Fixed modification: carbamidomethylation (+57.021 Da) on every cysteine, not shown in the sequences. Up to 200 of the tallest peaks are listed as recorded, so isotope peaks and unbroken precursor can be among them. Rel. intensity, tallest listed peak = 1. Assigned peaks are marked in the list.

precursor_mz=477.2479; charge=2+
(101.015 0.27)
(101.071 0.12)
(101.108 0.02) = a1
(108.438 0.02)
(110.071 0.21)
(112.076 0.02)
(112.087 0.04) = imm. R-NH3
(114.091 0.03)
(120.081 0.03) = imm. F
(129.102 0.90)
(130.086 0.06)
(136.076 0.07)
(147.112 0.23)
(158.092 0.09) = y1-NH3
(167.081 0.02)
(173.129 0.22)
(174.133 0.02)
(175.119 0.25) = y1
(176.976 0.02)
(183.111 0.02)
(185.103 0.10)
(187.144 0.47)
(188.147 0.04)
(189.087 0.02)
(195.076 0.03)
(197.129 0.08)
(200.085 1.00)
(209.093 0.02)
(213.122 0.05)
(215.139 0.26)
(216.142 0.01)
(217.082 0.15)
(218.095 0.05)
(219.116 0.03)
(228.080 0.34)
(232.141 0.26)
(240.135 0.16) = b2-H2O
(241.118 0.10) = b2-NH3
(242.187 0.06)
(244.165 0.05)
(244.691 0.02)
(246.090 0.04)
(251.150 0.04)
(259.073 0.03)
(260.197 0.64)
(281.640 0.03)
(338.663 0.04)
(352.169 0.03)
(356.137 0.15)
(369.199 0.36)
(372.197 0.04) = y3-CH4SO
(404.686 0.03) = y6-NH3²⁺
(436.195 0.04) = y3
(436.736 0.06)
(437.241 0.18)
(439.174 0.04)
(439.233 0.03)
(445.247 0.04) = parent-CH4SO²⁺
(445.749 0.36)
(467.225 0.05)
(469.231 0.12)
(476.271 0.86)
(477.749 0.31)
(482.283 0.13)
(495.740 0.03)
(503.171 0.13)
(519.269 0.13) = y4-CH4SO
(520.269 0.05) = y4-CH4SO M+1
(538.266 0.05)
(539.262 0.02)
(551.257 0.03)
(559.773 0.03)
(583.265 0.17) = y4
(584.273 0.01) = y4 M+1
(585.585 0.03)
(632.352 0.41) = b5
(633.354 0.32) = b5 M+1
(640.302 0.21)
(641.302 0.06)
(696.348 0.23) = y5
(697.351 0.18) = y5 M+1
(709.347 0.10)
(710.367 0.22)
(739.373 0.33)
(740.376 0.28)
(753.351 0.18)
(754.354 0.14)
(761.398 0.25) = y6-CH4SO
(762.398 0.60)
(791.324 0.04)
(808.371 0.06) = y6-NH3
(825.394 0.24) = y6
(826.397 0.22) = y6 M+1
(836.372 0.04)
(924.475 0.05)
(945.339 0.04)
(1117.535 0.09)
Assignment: KELFNM[+15.9949]R
ID confidence: very high
Other contenders: n/a
Precursor mass error: +1.3 ppm
Explained intensity: 21%
Protein: Cytosol aminopeptidase (S-Lap1, Q9VSM6)
Protein positions: 326-332
Organism: Drosophila melanogaster
Neutral mass: 952.481 Da
Residues whose order the peaks leave open: none

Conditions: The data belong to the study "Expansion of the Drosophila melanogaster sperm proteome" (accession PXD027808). Sampled organism(s): Drosophila melanogaster. The sample: strain: w1118; material: sperm from seminal vesicles; time: 7 days old; medium: cornmeal medium. The proteins underwent trypsin digestion. These spectra were measured on Q Exactive.